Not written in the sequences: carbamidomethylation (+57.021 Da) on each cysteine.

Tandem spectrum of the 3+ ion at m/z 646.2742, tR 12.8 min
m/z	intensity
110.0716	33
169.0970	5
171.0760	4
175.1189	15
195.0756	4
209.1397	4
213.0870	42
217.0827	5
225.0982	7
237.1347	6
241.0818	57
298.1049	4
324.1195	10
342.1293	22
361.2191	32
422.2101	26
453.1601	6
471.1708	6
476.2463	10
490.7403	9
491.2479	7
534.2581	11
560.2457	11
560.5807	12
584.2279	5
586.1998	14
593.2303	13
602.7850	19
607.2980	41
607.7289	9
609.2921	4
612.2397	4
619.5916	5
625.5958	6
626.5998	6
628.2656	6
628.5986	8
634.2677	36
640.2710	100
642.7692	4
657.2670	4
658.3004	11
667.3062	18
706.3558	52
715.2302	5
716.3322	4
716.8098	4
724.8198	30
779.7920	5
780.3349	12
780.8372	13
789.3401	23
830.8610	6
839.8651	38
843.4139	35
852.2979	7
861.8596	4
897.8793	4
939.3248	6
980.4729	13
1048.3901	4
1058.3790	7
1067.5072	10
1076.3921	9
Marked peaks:
175.1189,y1
361.2191,y3
476.2463,y4
706.3558,y6
843.4139,y7
422.2101,y7^2
980.4729,y8
490.7403,y8^2
1067.5072,y9
534.2581,y9^2
602.7850,y10^2
667.3062,y11^2
724.8198,y12^2
789.3401,y13^2
839.8651,y14^2
560.2457,y14^3
658.3004,y11-18^2
780.3349,y13-18^2
830.8610,y14-18^2
241.0818,b2-18
342.1293,b3-18
471.1708,b4-18
586.1998,b5-18
852.2979,b7-18
939.3248,b8-18
1076.3921,b9-18
779.7920,b13-18^2
640.2710,precursor-18^3
209.1397,internal HV-28
217.0827,internal DT
225.0982,internal HS
237.1347,internal HV
110.0716,immonium H
560.5807,y14^3 M+1
780.8372,y13-18^2 M+1
Interpretation: [Acetyl]-TDTEDEHSHHVMDSVR 99%
Chemical formula: C77H117N25O32S | Precursor mass error: -0.5 ppm | Matched intensity: 72% | Backbone bonds with an ion: 12 of 15 | Taxon: Homo sapiens | Residues the ladder does not order: T1-D2, V11-M12, S14-V15

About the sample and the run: Organism(s): Homo sapiens. Peptides were produced with trypsin as the protease. Peptide fragmentation: HCD.